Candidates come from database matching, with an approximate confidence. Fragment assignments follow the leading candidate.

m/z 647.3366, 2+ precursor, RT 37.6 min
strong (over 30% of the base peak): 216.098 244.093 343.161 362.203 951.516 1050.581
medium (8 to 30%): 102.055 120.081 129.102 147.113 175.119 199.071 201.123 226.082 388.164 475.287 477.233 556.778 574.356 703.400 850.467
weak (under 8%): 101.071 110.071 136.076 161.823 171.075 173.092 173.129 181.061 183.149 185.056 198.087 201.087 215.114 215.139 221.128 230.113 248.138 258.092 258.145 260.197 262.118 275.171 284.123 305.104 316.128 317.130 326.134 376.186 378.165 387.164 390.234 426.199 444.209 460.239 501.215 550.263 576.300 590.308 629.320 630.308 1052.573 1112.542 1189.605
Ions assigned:
147.113 → y(1) +K
275.171 → y(2) +Q
362.203 → y(3) +S
475.287 → y(4) +I
574.356 → y(5) +V
703.400 → y(6) +E
850.467 → y(7) +F
951.516 → y(8) +T
1050.581 → y(9) +V
244.093 → b(2) +NE
343.161 → b(3) +V
444.209 → b(4) +T
129.102 → y(1)-H2O
258.145 → y(2)-NH3
226.082 → b(2)-H2O
326.134 → b(3)-NH3
426.199 → b(4)-H2O
216.098 → a(2)
173.129 → internal VT-CO
201.123 → internal VT
376.186 → internal FEV
378.165 → internal TFE
477.233 → internal EVTF
101.071 → Q immonium
102.055 → E immonium
120.081 → F immonium
Peptide call: NEVTFEVISQK, secure
Chemical formula: C57H92N14O20
Error: -2.0 ppm
Explained intensity: 71%
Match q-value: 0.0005
Organism: Psylliodes chrysocephalus
Order not fixed by the main ion series: N1-E2

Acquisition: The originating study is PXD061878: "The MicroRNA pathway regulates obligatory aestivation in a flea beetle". In terms of species, the sample is from Psylliodes chrysocephalus. The sample: material: whole body, adult females (pool of 4). Enzymatic digestion was performed using trypsin. Fragment spectra were generated by HCD and measured on Q Exactive.